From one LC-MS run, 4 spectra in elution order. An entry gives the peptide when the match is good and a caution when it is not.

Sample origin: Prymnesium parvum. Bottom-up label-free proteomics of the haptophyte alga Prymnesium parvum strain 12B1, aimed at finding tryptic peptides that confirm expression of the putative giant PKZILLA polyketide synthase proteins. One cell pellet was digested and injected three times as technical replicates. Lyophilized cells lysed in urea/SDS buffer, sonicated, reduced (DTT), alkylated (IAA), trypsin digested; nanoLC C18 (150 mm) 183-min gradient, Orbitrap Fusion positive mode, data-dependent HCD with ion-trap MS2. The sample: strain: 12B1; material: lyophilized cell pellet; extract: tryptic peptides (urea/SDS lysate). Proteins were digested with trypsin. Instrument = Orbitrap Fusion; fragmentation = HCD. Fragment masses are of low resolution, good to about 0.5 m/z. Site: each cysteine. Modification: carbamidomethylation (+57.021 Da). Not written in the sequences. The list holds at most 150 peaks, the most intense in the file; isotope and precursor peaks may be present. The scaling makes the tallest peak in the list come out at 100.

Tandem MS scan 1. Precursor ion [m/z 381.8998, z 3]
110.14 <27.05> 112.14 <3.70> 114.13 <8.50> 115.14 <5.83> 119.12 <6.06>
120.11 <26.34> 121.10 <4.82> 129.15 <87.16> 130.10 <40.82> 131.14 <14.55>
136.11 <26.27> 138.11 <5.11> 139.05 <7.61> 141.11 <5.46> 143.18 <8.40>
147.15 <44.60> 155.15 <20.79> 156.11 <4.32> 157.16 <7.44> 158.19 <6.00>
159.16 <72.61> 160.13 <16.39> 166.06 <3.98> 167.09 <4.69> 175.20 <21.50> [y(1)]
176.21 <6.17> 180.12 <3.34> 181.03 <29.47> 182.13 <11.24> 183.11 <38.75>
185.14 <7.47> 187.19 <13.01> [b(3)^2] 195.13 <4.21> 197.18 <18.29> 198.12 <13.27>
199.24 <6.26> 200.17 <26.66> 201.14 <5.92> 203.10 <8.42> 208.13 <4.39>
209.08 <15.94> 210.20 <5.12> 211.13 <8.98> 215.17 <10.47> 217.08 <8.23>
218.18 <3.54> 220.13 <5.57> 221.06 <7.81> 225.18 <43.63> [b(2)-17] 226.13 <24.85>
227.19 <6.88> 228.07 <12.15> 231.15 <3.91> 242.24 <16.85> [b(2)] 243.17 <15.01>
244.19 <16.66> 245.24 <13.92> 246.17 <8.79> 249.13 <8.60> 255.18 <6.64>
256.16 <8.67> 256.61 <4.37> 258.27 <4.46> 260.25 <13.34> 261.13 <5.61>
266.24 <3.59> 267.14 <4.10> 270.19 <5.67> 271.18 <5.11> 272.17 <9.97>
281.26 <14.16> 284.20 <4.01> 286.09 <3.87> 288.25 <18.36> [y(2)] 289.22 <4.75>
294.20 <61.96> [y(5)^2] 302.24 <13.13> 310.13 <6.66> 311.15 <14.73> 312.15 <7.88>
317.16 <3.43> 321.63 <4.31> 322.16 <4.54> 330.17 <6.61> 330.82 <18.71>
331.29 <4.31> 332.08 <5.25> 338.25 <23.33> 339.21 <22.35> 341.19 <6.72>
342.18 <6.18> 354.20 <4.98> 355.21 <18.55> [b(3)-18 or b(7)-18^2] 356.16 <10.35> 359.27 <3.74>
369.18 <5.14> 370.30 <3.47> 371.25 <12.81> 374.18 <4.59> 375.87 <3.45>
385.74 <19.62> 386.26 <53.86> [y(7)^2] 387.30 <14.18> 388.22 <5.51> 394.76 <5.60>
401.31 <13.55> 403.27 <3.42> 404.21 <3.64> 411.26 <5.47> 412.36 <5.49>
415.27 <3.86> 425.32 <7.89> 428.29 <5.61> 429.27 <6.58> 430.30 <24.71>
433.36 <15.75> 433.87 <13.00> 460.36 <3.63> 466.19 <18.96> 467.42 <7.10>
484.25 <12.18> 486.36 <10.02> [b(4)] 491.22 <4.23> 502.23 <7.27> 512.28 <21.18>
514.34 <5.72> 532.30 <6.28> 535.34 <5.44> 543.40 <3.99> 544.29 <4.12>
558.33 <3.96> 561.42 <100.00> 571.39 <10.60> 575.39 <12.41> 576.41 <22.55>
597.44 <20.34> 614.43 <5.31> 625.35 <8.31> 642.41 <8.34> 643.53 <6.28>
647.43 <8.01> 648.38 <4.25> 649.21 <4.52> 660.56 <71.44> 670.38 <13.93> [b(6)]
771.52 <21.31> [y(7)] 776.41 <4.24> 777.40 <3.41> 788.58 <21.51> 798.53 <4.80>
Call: KIMLAIGELR (leaning, 75%) / something unlisted (doubtful, 25%)

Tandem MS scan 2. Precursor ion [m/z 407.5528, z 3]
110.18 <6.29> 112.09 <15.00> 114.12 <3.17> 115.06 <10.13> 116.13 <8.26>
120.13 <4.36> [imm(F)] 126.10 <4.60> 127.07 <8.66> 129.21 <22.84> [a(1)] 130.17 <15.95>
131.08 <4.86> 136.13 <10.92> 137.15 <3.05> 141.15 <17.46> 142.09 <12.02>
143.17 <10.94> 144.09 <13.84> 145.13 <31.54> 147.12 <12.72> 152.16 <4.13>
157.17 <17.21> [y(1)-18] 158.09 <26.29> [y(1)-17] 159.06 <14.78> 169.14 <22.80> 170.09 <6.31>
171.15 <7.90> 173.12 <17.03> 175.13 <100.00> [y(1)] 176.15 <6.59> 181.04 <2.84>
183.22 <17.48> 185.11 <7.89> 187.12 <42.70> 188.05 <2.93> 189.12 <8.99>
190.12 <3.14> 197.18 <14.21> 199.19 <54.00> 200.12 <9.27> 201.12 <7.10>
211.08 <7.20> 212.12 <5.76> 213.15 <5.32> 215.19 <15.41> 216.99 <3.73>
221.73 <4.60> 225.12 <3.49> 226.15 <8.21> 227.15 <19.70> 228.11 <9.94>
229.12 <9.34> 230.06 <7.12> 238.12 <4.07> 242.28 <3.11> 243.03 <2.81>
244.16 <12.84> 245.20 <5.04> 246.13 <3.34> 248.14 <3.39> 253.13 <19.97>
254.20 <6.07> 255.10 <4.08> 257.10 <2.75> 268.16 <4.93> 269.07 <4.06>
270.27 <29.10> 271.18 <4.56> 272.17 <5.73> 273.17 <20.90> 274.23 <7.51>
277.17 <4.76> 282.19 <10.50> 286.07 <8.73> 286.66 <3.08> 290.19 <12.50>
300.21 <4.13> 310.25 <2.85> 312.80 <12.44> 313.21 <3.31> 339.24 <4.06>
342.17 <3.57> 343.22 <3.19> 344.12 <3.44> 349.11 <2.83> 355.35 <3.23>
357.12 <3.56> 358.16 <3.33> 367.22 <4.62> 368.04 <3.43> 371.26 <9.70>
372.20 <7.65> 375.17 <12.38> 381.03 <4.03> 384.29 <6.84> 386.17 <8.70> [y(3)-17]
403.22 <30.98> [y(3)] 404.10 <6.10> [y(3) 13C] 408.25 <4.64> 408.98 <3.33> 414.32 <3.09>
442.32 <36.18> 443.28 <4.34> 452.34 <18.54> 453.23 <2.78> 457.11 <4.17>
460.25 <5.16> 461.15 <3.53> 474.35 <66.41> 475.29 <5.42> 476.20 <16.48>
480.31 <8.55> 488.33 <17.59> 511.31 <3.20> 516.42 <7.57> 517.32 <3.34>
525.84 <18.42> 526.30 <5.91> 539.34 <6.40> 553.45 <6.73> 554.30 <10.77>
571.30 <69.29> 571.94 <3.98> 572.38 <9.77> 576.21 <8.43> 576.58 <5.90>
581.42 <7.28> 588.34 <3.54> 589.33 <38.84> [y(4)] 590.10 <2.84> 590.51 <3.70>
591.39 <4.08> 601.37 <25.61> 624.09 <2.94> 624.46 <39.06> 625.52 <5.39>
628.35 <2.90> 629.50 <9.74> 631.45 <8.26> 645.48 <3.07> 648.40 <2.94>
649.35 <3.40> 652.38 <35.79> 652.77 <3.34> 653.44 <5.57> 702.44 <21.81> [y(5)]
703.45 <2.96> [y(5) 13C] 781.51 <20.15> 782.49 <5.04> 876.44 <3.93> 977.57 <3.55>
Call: RQSFLWVER (fairly confident, 90%)

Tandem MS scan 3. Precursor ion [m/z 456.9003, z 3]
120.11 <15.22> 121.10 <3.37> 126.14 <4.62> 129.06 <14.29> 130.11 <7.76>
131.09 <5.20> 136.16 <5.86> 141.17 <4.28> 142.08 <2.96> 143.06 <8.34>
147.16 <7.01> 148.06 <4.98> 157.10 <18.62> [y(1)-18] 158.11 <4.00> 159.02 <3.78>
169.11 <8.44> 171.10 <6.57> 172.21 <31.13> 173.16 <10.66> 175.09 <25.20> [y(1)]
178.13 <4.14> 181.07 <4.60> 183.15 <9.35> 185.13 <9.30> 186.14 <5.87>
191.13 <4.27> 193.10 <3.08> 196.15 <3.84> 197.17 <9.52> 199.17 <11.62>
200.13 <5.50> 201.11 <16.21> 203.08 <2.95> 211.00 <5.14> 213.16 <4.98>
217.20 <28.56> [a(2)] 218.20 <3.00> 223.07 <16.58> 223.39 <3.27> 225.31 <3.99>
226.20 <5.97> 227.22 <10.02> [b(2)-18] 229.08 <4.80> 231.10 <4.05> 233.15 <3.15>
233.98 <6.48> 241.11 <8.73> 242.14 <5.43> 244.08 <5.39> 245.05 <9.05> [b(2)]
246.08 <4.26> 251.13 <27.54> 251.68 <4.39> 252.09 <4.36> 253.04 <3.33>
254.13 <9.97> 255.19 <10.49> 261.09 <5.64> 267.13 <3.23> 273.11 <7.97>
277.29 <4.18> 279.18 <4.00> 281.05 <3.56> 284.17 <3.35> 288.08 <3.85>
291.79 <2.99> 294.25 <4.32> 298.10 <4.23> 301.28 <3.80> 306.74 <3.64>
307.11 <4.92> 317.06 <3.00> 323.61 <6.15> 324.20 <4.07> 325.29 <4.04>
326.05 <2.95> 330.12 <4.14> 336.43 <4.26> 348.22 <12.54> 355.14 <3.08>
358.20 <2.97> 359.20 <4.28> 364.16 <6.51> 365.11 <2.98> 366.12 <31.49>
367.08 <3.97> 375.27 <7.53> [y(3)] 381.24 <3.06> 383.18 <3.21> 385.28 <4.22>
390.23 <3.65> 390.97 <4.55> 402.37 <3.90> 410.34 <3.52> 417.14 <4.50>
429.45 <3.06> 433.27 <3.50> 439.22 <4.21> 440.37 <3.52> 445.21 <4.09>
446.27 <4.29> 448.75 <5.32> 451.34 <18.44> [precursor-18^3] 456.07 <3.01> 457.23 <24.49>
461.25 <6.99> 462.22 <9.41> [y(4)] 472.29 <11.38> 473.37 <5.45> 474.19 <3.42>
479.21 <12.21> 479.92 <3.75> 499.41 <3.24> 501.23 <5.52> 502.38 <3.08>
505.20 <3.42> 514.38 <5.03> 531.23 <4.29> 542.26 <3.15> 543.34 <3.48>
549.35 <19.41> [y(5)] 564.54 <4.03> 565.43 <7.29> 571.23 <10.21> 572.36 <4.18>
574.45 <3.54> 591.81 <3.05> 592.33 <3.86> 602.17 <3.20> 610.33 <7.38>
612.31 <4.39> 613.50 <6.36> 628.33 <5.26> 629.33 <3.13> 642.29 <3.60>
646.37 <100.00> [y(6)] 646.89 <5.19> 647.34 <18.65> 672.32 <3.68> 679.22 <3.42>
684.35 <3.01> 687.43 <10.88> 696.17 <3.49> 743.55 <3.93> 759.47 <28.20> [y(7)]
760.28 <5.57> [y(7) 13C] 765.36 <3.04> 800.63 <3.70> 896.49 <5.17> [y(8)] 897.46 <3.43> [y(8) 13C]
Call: MLDLHLPSSAER (confident, 98%)
Source protein: Sec1 family domain-containing protein 1 (AB1Y20_018475, A0AB34JRU9)

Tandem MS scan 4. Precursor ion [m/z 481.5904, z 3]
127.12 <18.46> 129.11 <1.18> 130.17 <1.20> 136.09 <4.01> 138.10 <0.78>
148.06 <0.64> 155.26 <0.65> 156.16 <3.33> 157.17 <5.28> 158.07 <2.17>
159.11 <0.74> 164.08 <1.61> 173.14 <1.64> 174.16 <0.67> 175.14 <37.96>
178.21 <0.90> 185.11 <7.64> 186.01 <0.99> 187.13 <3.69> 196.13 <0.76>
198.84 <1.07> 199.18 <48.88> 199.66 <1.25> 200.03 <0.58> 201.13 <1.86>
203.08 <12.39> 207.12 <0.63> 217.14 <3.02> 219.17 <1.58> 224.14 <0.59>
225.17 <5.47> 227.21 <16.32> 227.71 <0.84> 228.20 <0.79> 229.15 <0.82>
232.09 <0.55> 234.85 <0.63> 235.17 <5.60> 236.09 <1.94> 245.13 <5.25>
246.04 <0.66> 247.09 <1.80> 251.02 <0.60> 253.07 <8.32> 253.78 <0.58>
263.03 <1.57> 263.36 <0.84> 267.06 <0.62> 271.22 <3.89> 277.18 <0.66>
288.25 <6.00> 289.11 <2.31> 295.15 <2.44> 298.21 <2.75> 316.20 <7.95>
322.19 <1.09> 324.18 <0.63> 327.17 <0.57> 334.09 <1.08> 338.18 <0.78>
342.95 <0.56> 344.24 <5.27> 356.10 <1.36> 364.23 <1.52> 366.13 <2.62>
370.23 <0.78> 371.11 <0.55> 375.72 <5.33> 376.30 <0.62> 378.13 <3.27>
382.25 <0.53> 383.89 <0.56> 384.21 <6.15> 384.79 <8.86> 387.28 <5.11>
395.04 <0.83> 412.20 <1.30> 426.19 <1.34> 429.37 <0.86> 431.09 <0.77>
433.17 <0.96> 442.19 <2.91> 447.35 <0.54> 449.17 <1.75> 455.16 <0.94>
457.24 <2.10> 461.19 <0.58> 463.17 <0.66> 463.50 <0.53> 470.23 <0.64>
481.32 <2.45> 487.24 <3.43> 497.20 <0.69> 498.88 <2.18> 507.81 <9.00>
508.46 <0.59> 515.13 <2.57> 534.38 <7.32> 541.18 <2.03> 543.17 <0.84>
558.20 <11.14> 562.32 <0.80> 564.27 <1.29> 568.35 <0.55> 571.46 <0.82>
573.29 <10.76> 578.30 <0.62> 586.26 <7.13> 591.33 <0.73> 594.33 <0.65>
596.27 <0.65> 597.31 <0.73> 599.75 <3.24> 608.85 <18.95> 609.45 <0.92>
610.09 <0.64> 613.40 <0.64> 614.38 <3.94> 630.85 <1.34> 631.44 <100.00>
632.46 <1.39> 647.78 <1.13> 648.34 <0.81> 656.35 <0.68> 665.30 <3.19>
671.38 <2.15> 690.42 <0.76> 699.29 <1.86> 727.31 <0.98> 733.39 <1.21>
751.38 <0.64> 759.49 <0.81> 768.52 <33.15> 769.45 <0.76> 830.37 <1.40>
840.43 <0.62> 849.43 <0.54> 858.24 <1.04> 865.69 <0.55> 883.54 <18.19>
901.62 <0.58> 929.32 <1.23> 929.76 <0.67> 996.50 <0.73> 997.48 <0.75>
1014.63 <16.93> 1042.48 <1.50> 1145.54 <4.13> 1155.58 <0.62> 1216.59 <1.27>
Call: unknown